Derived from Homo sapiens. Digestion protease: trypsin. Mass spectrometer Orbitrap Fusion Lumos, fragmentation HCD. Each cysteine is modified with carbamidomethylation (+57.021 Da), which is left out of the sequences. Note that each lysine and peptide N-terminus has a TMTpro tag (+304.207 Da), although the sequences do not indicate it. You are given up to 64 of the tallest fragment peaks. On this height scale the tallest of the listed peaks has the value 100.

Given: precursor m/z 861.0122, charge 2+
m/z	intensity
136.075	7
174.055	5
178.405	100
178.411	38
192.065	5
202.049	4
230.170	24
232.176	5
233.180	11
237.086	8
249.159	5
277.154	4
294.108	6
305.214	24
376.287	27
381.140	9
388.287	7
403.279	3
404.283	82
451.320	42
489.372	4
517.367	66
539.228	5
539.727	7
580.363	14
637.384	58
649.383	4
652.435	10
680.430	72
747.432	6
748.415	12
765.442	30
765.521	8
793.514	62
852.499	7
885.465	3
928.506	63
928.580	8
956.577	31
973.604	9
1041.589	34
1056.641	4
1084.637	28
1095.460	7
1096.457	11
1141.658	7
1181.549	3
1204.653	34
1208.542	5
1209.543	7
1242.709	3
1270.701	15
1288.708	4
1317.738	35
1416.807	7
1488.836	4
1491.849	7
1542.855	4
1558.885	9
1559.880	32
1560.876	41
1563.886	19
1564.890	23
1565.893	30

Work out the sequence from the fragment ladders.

Precursor m/z = 861.0122, charge = 2+, neutral mass = 1720.010 Da.

y series, reading in from the C-terminus, initial value water plus a proton (19.018):
y1 451.320: +432.302 = K(+304.21)
y2 580.363: +129.043 = E
y3 637.384: +57.021 = G
y4 765.442: +128.058 = Q
y5 928.506: +163.064 = Y
y6 1041.589: +113.083 = L/I
y7 1204.653: +163.064 = Y
y8 1317.738: +113.085 = L/I
From the last y ion to the whole peptide (MH+): 403.28 = V with the terminal +304.21

We read the b series from the N-terminus, starting from a proton (1.007):
b1 404.283: +403.276 = V with the terminal +304.21
b2 517.367: +113.084 = L/I
b3 680.430: +163.063 = Y
b4 793.514: +113.084 = L/I
b5 956.577: +163.063 = Y
b6 1084.637: +128.060 = Q
b7 1141.658: +57.021 = G
b8 1270.701: +129.043 = E
From the last b ion to the whole peptide (MH+ - H2O): 432.31 = K(+304.21)

The matching peptide is VLYLYQGEK; 1720.006 Da is its calculated mass. Note that the steps do not separate L from I.

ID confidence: high
Peak labels:
y1+ 451.320
y2+ 580.363
y3+ 637.384
y4+ 765.442
y5+ 928.506
y6+ 1041.589
y7+ 1204.653
y8+ 1317.738
b1+ 404.283
b2+ 517.367
b3+ 680.430
b4+ 793.514
b5+ 956.577
b6+ 1084.637
b7+ 1141.658
b8+ 1270.701
y4-H2O+ 747.432
y4-NH3+ 748.415
a1+ 376.287
a2+ 489.372
a3+ 652.435
a4+ 765.521
a5+ 928.580
a6+ 1056.641
a8+ 1242.709
p-NH3++ 852.499
internal LY-CO 249.159
internal LY 277.154
imm. Y 136.075
cleaved tag 305.214